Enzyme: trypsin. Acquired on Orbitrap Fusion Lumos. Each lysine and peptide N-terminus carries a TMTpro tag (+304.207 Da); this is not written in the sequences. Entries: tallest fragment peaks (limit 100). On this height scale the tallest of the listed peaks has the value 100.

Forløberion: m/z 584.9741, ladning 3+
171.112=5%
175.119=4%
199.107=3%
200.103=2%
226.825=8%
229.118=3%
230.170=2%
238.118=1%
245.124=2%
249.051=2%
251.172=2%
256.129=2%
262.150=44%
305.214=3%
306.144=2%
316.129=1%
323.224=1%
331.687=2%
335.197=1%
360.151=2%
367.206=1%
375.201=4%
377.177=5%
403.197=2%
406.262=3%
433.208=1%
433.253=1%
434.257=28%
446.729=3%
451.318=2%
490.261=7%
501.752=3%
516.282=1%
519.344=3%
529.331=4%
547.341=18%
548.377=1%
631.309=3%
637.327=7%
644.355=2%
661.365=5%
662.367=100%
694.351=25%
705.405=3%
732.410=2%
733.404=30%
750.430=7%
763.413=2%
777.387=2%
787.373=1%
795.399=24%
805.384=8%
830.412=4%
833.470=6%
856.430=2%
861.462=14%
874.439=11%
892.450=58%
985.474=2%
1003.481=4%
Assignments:
175.119 → y1
262.150 → y2
377.177 → y3
490.261 → y4
637.327 → y5
694.351 → y6
795.399 → y7
892.450 → y8
446.729 → y8^2
434.257 → b1
547.341 → b2
662.367 → b3
733.404 → b4
861.462 → b5
245.124 → y2-NH3
360.151 → y3-NH3
777.387 → y7-H2O
874.439 → y8-H2O
1003.481 → y9-NH3
501.752 → y9-H2O^2
529.331 → b2-H2O
644.355 → b3-H2O
406.262 → a1
519.344 → a2
705.405 → a4
833.470 → a5
171.112 → int(PT-CO)
199.107 → int(PT)
200.103 → int(AQ)
229.118 → int(LD)
238.118 → int(PTG-H2O)
256.129 → int(PTG)
306.144 → int(TGF)
403.197 → int(PTGF)
433.208 → int(GFLD)
516.282 → int(PTGFL)
631.309 → int(PTGFLD)
305.214 → intact tag
Potential peptides: {"ELDAQPTGFLDSR": "99%"}
Modified residues: only the fixed ones | Molecular formula: C70[13C]7H122N18[15N]2O26 | Calculated monoisotopic mass: 1751.9015 Da | Cleavages seen: 12 of 12 | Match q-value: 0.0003 | Residues whose order the peaks leave open: none